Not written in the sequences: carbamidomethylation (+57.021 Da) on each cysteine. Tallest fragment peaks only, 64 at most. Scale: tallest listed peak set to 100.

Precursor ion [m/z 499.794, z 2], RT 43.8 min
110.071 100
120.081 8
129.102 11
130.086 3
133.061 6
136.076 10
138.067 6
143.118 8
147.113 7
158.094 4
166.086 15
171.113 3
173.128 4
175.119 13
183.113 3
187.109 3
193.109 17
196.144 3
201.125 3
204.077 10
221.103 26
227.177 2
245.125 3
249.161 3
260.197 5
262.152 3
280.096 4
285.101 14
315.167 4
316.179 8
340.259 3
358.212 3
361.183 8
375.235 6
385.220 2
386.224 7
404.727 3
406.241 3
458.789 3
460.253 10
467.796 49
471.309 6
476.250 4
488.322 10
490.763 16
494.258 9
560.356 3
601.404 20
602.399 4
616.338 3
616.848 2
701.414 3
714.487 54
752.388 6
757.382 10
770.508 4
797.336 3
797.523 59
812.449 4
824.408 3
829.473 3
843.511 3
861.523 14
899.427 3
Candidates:
- HM[Oxidation]LLLLSR - 99%
Mods: oxidation on M2; Molecular formula: C44H79N13O11S; Protein: Protein-glutamine gamma-glutamyltransferase K (TGM1, P22735); Species: Homo sapiens; Order taken from the database: none
Peak assignments: 110.071: imm. H; 158.094: y1-NH3; 175.119: y1; 221.103: b2-CH4SO; 245.125: y2-NH3; 262.152: y2; 285.101: b2; 340.259: internal LLL; 358.212: y3-NH3; 375.235: y3; 467.796: prec-CH4SO^2+; 488.322: y4; 560.356: b5-CH4SO; 601.404: y5; 714.487: y6; 797.523: y7-CH4SO; 843.511: y7-H2O; 861.523: y7

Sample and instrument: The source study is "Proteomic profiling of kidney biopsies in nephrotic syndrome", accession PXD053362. Organism(s): Homo sapiens. Kidney biopsies from children and adults with idiopathic nephrotic syndrome, classified as minimal change disease or focal segmental glomerulosclerosis across three age groups, were laser-microdissected into glomeruli and tubulointerstitium and analysed by label-free proteomics. The aim was to find proteomic patterns related to histological pattern and age. Conditions of this sample: material: laser-microdissected kidney biopsy tissue (FFPE); clinical group: idiopathic nephrotic syndrome. Proteins were digested with trypsin. Fragment spectra were generated by HCD and measured on Orbitrap Exploris 480.